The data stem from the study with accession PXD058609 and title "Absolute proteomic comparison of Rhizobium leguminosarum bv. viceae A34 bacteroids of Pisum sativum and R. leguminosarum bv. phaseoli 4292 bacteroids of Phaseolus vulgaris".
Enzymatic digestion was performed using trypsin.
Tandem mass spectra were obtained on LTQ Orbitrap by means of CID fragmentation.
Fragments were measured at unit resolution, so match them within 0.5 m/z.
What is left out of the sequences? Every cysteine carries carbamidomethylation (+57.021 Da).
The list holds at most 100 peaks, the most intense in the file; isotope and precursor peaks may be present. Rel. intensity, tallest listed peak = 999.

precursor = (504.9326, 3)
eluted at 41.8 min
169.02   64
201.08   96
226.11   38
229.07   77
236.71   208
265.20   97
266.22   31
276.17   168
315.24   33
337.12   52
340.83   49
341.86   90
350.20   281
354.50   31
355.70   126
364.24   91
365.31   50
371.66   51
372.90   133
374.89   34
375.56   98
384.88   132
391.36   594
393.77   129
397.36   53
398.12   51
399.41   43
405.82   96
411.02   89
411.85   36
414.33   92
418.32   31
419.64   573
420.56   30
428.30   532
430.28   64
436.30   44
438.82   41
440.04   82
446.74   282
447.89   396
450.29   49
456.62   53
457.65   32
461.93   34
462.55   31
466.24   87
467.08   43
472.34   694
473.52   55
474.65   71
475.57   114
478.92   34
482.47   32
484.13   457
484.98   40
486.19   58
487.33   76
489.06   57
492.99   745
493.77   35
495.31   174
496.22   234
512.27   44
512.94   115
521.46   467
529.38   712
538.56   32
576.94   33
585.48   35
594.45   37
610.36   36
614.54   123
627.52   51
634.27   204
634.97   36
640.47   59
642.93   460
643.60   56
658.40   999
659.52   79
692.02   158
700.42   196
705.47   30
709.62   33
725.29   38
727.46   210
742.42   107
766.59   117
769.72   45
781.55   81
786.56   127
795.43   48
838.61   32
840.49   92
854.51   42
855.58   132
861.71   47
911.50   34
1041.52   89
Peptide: LDDRNLQEGPVTR (high, 99%)
Modified residues: none; Formula: C62H105N21O23; Monoisotopic mass: 1511.7692 Da; Precursor error: +4.5 ppm; Intensity explained: 46%; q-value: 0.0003; Observed mass: 1511.776 Da
Explained peaks:
| m/z | ion |
|---|---|
| 658.40 | y6 |
| 492.99 | b8^2 |
| 529.38 | y5 |
| 472.34 | y4 |
| 428.30 | b7^2 |
| 521.46 | b9^2 |
| 642.93 | y11^2 |
| 727.46 | b6 |
| 236.71 | y4^2 |
| 700.42 | y12^2 |
| 276.17 | y2 |
| 855.58 | b7 |
| 393.77 | y7^2 |
| 786.56 | y7 |
| 265.20 | y5^2 |
| 201.08 | a2 |
| 364.24 | b6^2 |
| 1041.52 | b9 |
| 659.52 | y6 isotope |
| 473.52 | y4 isotope |
| 450.29 | y8^2 |
| 585.48 | y10^2 |